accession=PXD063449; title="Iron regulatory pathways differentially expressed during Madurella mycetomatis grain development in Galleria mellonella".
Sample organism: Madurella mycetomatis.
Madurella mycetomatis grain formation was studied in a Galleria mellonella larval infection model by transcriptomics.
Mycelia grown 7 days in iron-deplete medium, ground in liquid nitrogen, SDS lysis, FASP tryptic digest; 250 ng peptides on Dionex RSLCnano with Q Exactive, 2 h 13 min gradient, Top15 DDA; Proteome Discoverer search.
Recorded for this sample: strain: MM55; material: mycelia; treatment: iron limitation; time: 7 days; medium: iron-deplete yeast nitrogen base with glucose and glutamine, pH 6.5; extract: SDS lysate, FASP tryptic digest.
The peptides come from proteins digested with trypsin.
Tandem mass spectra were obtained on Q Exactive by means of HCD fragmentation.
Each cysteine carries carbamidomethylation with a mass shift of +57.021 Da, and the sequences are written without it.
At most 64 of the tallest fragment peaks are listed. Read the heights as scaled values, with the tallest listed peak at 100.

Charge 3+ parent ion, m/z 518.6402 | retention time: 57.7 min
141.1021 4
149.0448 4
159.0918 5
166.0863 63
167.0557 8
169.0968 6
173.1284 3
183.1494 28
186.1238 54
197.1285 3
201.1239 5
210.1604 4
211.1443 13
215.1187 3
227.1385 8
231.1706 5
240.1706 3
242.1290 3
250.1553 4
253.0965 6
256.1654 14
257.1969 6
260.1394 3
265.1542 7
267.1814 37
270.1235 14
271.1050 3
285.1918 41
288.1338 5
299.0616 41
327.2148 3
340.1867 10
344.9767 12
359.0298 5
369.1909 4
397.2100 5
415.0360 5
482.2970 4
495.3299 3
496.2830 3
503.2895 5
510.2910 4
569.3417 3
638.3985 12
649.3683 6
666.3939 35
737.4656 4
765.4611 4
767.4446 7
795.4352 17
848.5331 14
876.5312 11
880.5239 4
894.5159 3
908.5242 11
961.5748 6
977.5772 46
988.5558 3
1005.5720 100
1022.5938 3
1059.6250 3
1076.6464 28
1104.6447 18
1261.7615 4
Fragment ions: 166.0863 y(1); 169.0968 b(2)-NH3; 186.1238 b(2); 257.1969 a(3); 265.1542 y(2); 267.1814 b(3)-H2O; 285.1918 b(3); 327.2148 int. GIR; 340.1867 int. PLE; 397.2100 int. PLEG; 495.3299 b(5); 510.2910 int. PLEGI; 666.3939 int. PLEGIR
Peptide candidates:
1) GKVPLEGIRPIEVF 0.40
Precursor neutral mass: 1552.899 Da